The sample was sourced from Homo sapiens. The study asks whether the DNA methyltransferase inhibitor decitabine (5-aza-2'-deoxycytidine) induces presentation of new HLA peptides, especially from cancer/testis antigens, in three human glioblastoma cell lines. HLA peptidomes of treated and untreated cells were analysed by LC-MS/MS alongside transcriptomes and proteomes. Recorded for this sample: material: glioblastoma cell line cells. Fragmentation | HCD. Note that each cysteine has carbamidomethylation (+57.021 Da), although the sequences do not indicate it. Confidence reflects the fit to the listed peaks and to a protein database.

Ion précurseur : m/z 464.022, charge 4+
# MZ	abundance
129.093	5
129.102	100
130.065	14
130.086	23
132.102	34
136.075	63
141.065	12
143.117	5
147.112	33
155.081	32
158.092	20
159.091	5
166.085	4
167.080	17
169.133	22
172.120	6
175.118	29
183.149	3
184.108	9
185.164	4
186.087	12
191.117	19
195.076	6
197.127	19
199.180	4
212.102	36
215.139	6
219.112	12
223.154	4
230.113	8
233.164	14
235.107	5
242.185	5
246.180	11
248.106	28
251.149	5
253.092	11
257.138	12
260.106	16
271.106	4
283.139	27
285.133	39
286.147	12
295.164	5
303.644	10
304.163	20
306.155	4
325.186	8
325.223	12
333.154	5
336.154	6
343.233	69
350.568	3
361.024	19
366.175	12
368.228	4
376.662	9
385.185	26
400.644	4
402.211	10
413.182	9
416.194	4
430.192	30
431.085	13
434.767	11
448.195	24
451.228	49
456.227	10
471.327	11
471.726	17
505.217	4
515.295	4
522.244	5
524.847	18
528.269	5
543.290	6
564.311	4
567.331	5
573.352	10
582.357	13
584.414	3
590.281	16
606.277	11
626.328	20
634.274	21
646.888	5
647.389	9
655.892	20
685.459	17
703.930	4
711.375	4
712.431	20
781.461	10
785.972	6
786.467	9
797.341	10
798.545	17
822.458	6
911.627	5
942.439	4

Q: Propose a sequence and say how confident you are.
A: PNAFLFDHLLTLKPVK 0.99

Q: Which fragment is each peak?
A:
| m/z | ion |
|---|---|
| 129.102 | y1-H2O |
| 343.233 | y3 |
| 212.102 | b2 |
| 147.112 | y1 |
| 283.139 | b3 |
| 130.086 | y1-NH3 |
| 626.328 | b11-H2O++ |
| 655.892 | y11++ |
| 712.431 | y12++ |
| 524.847 | y9++ |
| 685.459 | y6 |
| 798.545 | y7 |
| 471.726 | b8++ |
| 582.357 | y10++ |
| 366.175 | internal-DHL |
| 325.223 | y3-H2O |
| 471.327 | y4 |
| 246.180 | y2 |
| 573.352 | y10-H2O++ |
| 413.182 | b4-NH3 |
| 184.108 | a2 |
| 172.120 | y3++ |
| 785.972 | y13++ |
| 195.076 | b2-NH3 |
| 543.290 | b5 |
| 528.269 | b9++ |
| 911.627 | y8 |
| 333.154 | internal-NAF |
| 646.888 | y11-H2O++ |
| 515.295 | a5 |
| 942.439 | b8 |
| 584.414 | y5 |

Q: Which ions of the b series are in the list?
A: b2, b3, b5, b8 and b9.

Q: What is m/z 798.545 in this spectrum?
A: That's y7 at m/z 798.545, in other words the last 7 residues (LTLKPVK), charge 1+.

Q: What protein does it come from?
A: Eukaryotic translation initiation factor 3 subunit M (EIF3M, Q7L2H7), residues 215 to 230.